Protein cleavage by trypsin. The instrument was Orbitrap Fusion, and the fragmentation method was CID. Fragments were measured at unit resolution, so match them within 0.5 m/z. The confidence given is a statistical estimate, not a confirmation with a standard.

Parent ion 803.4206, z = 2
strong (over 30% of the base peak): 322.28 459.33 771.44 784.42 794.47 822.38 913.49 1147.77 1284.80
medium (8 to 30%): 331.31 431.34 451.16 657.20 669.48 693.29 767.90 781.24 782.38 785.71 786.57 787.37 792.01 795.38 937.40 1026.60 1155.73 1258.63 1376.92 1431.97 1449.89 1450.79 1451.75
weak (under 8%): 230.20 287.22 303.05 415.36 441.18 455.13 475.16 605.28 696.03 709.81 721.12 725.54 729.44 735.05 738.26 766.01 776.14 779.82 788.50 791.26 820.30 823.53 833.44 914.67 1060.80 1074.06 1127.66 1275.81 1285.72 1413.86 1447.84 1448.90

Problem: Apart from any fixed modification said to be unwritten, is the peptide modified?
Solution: Yes. Modification list: a TMT 6/10/11-plex tag on the N-terminus.

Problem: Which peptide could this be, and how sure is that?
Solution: (+229.16)-TQPLDELEEFR, near certain

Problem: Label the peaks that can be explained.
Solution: 322.28 (y2), 331.31 (b1), 431.34 (a2), 441.18 (b2-H2O), 451.16 (y3), 459.33 (b2), 669.48 (b4), 693.29 (y5), 784.42 (b5), 794.47 (precursor-H2O^2+), 822.38 (y6), 823.53 (y6 isotope), 913.49 (b6), 914.67 (b6 isotope), 937.40 (y7), 1026.60 (b7), 1127.66 (a8), 1147.77 (y9), 1155.73 (b8), 1258.63 (y10-NH3), 1275.81 (y10), 1284.80 (b9), 1285.72 (b9 isotope), 1413.86 (b10-H2O), 1431.97 (b10)

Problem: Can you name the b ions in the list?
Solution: b1, b2, b4, b5, b6, b7, b8, b9 and b10.

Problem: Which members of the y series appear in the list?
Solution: y2, y3, y5, y6, y7, y9 and y10.

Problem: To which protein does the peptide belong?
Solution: Leucine carboxyl methyltransferase 1 (PAPYR_9271, A0ABQ8U8S8), residues 223 to 233.

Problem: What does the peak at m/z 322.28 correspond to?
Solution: m/z 322.28 = y2; the last 2 residues (FR), charge 1+.